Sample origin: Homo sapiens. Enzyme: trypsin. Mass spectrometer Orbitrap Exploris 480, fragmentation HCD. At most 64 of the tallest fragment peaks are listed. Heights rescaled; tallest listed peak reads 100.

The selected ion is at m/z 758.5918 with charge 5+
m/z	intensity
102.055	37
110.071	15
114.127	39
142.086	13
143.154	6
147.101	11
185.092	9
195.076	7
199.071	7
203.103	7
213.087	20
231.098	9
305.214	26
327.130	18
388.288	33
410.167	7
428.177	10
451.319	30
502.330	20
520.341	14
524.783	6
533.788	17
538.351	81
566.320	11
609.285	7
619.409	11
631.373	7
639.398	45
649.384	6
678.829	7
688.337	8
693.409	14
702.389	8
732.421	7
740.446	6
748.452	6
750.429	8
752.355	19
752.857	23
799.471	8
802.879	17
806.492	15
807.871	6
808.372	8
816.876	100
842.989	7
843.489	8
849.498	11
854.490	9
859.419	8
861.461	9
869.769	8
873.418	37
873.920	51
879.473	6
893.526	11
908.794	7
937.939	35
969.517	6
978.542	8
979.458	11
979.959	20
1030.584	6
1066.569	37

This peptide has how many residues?
Residues: 25.

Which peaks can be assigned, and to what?
451.319 y1 +K[TMTpro], 538.351 y2 +S, 639.398 y3 +T, 740.446 y4 +T, 854.490 y5 +N, 969.517 y6 +D, 1066.569 y7 +P, 533.788 y7^2+, 799.471 y9^2+ +K[TMTpro]V, 842.989 y10^2+ +S, 693.409 b4, 806.492 b5 +I, 893.526 b6 +S, 1030.584 b7 +H, 566.320 b8^2+ +T, 752.355 b10^2+ +Y[Phospho]E, 816.876 b11^2+ +E, 873.418 b12^2+ +I, 937.939 b13^2+ +E, 520.341 y2-H2O, 524.783 y7-H2O^2+, 678.829 b9-H2O^2+, 807.871 b11-H2O^2+, 979.458 b14-H2O^2+, 185.092 internal PD-CO, 203.103 internal TT, 213.087 internal PD, 231.098 internal ET, 327.130 internal PDN, 428.177 internal PDNT, 619.409 internal SK[TMTpro]V, 631.373 internal ESK[TMTpro]-H2O, 649.384 internal ESK[TMTpro], 748.452 internal ESK[TMTpro]V, 750.429 internal TESK[TMTpro], 102.055 imm. E, 110.071 imm. H, 305.214 intact tag, 752.857 b10^2+ isotope, 808.372 b11-H2O^2+ isotope, 843.489 y10^2+ isotope, 873.920 b12^2+ isotope, 979.959 b14-H2O^2+ isotope

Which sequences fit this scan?
[TMTpro]-TTSVISHTY[Phospho]EEIETESK[TMTpro]VPDNTTSK[TMTpro] 99%